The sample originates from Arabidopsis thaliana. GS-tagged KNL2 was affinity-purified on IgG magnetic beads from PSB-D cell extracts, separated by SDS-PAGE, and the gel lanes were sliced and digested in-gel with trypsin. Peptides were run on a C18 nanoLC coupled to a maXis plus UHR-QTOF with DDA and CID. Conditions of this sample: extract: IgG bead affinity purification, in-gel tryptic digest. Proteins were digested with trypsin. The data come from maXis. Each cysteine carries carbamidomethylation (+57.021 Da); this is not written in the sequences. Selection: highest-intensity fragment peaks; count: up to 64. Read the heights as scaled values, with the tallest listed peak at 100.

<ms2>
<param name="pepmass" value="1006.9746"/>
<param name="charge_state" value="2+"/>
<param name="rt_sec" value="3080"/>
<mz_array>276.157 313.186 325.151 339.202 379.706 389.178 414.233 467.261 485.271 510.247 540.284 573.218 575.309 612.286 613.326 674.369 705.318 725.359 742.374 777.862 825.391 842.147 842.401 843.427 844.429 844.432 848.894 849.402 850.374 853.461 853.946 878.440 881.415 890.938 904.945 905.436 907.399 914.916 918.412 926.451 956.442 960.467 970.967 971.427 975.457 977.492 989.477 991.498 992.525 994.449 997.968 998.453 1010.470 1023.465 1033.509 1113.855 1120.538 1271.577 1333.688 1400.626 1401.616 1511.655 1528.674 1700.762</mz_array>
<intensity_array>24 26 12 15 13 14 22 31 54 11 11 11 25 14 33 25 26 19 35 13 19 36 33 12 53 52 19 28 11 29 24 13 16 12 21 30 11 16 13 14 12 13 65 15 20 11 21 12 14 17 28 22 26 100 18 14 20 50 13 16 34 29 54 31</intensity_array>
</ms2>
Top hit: LAQTAQETFGDFEEAVEK (99%)
Modifications: none
Precursor mass error: -1.4 ppm
Share of listed intensity explained: 40%
Bond coverage: 10 of 17
Observed mass: 2011.935 Da
Residues the ladder does not order: L1-A2, G10-E13, E14-V16, E17-K18
Interpreted peaks: 1023.465 y9+ | 485.271 b5+ | 1528.674 y13+ | 1271.577 y11+ | 742.374 b7+ | 613.326 b6+ | 467.261 b5-H2O+ | 1700.762 y15+ | 1511.655 y13-NH3+ | 997.968 precursor-H2O++ | 313.186 b3+ | 575.309 y5+ | 276.157 y2+ | 998.453 precursor-NH3++ | 414.233 b4+ | 725.359 b7-NH3+ | 914.916 y16++ | 1400.626 y12+ | 843.427 b8+